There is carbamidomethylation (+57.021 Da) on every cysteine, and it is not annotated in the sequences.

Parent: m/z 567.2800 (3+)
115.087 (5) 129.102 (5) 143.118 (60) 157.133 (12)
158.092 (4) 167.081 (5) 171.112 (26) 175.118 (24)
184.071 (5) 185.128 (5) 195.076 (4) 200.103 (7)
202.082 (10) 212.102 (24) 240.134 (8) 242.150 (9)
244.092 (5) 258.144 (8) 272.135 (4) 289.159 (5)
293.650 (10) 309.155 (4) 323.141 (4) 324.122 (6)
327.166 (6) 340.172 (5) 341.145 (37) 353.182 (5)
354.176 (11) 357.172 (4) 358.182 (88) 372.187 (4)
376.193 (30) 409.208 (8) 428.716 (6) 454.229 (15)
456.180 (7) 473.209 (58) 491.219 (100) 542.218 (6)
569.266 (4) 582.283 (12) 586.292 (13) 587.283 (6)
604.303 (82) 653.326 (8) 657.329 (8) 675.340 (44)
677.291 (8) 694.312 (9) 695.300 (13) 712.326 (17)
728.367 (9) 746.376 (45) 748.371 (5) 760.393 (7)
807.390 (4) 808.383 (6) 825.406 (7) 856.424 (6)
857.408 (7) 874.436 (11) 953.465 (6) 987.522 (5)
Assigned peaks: 491.219 (y4), 358.182 (y3-18), 604.303 (y5), 143.118 (a2), 473.209 (y4-18), 746.376 (y7), 675.340 (y6), 341.145 (internal PNE), 376.193 (y3), 171.112 (b2), 212.102 (internal NP), 175.118 (y1), 712.326 (b7), 454.229 (internal PNEL), 586.292 (y5-18), 695.300 (b7-17), 157.133 (internal AI-28), 582.283 (internal PNELQ), 354.176 (b4-18), 874.436 (y8), 293.650 (y5-18^2), 202.082 (internal SN), 242.150 (internal LQ), 694.312 (b7-18), 728.367 (y7-18), 657.329 (y6-18), 258.144 (b3), 653.326 (internal PNELQA), 240.134 (b3-18), 857.408 (y8-17), 825.406 (b8), 200.103 (internal QA), 428.716 (y8-18^2), 808.383 (b8-17), 953.465 (b9), 856.424 (y8-18), 185.128 (internal AI), 987.522 (y9), 289.159 (y2), 184.071 (internal SN-18), 244.092 (internal NE), 158.092 (y1-17), 372.187 (b4), 807.390 (b8-18), 272.135 (y2-17)
Interpretation: GLSNPNELQAAIDSNR picked at isotope +1
Probability correct: 90%
PTMs: none
Elemental formula: C69H115N23O27
Monoisotopic mass: 1697.8333 Da
Cleavages seen: 12 of 15
Organism: Homo sapiens
Measured neutral mass: 1698.818 Da (M+1 peak)

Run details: Sample: Homo sapiens. For digestion, trypsin was used. Peptide fragmentation: HCD.